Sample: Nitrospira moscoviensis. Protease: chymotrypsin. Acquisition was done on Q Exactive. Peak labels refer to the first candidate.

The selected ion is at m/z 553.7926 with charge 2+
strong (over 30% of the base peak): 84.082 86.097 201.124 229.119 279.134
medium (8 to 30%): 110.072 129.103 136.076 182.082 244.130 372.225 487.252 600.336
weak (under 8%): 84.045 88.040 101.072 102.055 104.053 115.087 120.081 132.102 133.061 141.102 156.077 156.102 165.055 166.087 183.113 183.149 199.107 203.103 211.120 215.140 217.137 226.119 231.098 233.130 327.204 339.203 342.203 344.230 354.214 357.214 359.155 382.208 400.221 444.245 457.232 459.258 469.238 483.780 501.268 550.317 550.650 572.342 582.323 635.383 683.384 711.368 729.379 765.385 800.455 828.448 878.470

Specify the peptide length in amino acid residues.
It has 10 residues.

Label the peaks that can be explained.
y1 +Y	182.08
y2 +P	279.13
y7	765.39
y8 +I	878.47
b2 +DI	229.12
b3 +I	342.20
b4 +D	457.23
b7 +KSG	729.38
b8 +V	828.45
b7-H2O	711.37
a1	88.04
a2	201.12
a8	800.46
int(DK)	244.13
int(IDK)	357.21
int(KSGV)	372.23
int(IDKS)	444.25
immonium K-NH3	84.08
immonium L/I	86.10
immonium Y	136.08

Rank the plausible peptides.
{"DIIDKSGVPY": "99%"}

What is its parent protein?
Thiamine-binding protein domain-containing protein (NITMOv2_1746, A0A0K2GB19), residues 26 to 35.

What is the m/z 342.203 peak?
What appears at m/z 342.203 is b3, namely the first 3 residues (DII), charge 1+.